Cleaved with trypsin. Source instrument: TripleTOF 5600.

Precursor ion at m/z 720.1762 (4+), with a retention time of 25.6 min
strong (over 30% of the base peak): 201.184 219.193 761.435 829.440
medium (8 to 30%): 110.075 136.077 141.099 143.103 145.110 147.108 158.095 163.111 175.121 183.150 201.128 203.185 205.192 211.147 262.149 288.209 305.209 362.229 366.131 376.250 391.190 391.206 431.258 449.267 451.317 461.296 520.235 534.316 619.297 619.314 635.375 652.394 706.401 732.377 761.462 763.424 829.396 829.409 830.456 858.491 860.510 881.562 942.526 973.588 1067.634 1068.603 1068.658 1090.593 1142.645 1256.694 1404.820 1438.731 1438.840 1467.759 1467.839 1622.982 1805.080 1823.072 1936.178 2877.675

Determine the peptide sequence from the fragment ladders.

Converting the precursor at m/z 720.1762 (4+) to neutral mass gives 2876.676 Da.

y series, read from the C-terminus, beginning at water plus a proton (19.018):
y1 175.121: +156.103 = R
y2 262.149: +87.028 = S
y3 391.190: +129.041 = E
y4 520.235: +129.045 = E
y5 619.297: +99.062 = V
y6 732.377: +113.080 = L/I
y7 829.440: +97.063 = P
y8 942.526: +113.086 = L/I
y10 1142.645: +200.119 = perhaps L/I + S, or T + V (order unknown)
Gap from the last y ion to MH+: 1735.04 = a gap, not read here

b ladder, read from the N-terminal end, beginning with a proton (1.007):
b1 362.229: +361.222 = G with the terminal +304.21
b2 449.267: +87.038 = S
b3 881.562: +432.295 = K(+304.21)
b 1622.982: +741.420 = a gap, not read here
b 1936.178: +313.196 = a gap, not read here

b 1622.982 plus y 1142.645 differs from the neutral mass plus two protons by 113.06 = L/I

Sequence with mass gaps: (+304.21)-GSK(+304.21)[gap 741.420]L[gap 200.119]LPLVEESR. I and L are not distinguished.

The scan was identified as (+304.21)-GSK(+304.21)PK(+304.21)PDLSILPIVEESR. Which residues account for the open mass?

Gap 741.420 -> PK(+304.21)PD (741.433)
Gap 200.119 -> SI (200.116)
The whole peptide comes to 2876.710 Da, against 2876.676 measured.

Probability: 0.99
Labelled peaks: y1-NH3+ at 158.095 | y1+ at 175.121 | y2+ at 262.149 | tag ion at 305.209 | b1+ at 362.229 | y3+ at 391.190 | b2-H2O+ at 431.258 | b2+ at 449.267 | y4+ at 520.235 | y5+ at 619.297 | y6+ at 732.377 | y7+ at 829.440 | b3+ at 881.562 | y8+ at 942.526 | y10+ at 1142.645 | b7+ at 1622.982 | b9-H2O+ at 1805.080 | b9+ at 1823.072 | b10+ at 1936.178